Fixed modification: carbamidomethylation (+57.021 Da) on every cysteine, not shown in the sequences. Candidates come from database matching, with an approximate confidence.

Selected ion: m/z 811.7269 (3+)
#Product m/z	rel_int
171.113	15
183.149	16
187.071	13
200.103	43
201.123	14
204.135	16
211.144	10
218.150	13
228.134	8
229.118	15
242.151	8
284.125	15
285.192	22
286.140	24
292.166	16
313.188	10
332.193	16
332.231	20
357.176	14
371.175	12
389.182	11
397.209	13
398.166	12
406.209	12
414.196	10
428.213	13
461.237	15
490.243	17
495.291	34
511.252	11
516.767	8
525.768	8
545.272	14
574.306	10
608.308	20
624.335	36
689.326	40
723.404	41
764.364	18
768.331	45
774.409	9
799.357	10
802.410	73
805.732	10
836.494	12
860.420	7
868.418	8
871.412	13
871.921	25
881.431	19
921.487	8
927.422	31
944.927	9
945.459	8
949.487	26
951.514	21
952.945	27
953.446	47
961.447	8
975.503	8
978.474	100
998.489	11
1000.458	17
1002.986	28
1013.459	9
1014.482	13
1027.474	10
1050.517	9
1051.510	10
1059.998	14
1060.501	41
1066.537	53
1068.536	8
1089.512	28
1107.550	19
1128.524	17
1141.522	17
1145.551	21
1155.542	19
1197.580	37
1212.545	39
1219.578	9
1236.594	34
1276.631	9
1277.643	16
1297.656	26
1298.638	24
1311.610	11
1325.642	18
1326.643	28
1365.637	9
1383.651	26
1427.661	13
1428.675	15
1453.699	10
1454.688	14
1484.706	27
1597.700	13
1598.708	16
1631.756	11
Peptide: KYNPADIFTGEMDDLVEYKGK
Match confidence: 0.99
Molecular formula: C109H165N25O36S
Calculated monoisotopic mass: 2432.1570 Da
Explained intensity: 40%
Species: Anaerostipes caccae
Order not shown by the fragments: K1-Y2, P4-A5, G20-K21
Matched peaks:
y2 204.135
y3 332.231
y4 495.291
y5 624.335
y6 723.404
y7 836.494
y8 951.514
y9 1066.537
y10 1197.580
y11 1326.643
y12 1383.651
y13 1484.706
y14 1631.756
y18++ 1014.482
b2 292.166
b3 406.209
b5 574.306
b6 689.326
b7 802.410
b8 949.487
b9 1050.517
b9++ 525.768
b10 1107.550
b11 1236.594
b14 1597.700
b14++ 799.357
y12-H2O 1365.637
b3-NH3 389.182
b9-H2O++ 516.767
b10-H2O++ 545.272
b11-NH3 1219.578
b17-NH3++ 961.447
a8 921.487
precursor-H2O+++ 805.732
PAD internal 284.125
PADI internal 397.209
NPAD internal 398.166
b14 M+1 1598.708

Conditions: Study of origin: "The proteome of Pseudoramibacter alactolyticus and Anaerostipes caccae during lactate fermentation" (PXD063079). Species in the dataset: Anaerostipes caccae and Pseudoramibacter alactolyticus. Protein digestion was performed with trypsin. Fragmentation was carried out by HCD, with Q Exactive as the instrument.